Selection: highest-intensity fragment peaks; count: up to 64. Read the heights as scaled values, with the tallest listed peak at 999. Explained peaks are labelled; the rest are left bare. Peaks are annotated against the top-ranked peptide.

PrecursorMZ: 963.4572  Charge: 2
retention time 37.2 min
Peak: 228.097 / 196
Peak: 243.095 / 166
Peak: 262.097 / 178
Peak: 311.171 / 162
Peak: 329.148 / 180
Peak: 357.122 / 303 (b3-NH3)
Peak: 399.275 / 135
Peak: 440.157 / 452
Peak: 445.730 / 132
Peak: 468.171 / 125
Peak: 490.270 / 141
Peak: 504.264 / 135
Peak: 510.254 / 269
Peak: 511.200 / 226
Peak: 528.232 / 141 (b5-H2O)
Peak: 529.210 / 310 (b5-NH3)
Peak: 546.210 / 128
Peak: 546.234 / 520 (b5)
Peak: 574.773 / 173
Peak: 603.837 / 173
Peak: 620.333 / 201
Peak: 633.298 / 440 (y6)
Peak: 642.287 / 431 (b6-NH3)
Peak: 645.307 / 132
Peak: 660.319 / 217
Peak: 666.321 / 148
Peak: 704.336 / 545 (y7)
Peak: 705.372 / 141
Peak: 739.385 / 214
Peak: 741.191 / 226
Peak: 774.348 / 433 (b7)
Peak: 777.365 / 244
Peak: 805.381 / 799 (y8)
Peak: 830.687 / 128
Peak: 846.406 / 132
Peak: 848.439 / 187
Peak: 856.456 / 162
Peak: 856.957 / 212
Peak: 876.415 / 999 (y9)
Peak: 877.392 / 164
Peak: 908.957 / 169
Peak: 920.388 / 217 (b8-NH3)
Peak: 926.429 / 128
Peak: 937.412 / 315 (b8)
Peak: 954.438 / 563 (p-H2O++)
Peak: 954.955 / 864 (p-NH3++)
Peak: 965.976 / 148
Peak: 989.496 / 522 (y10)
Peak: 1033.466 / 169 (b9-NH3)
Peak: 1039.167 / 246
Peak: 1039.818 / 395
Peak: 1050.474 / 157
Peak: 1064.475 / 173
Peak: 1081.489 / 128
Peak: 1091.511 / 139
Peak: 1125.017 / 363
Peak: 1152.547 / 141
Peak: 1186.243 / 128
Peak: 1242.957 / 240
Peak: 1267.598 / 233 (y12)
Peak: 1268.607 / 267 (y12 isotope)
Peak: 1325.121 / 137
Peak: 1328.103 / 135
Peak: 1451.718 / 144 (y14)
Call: QMNTALDYIATADSQGAR
How sure: 99%
Molecular formula: C79H128N24O30S
Share of listed intensity explained: 50%
Bond coverage: 9 of 17
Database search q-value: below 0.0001
Protein: NADP+-dependent gamma-glutamyl-gamma-aminobutyraldehyde dehydrogenase (CCNA_03243, A0A0H3CB65)
Protein positions: 350-367
Order taken from the database: Q1-T4, D13-R18

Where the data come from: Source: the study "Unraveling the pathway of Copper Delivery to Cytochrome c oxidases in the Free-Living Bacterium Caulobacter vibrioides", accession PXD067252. This sample is of Caulobacter vibrioides NA1000 origin. Recorded for this sample: strain: NA1000; material: whole cells. Cleaved with trypsin. The mass spectrometer used for acquisition was timsTOF Pro.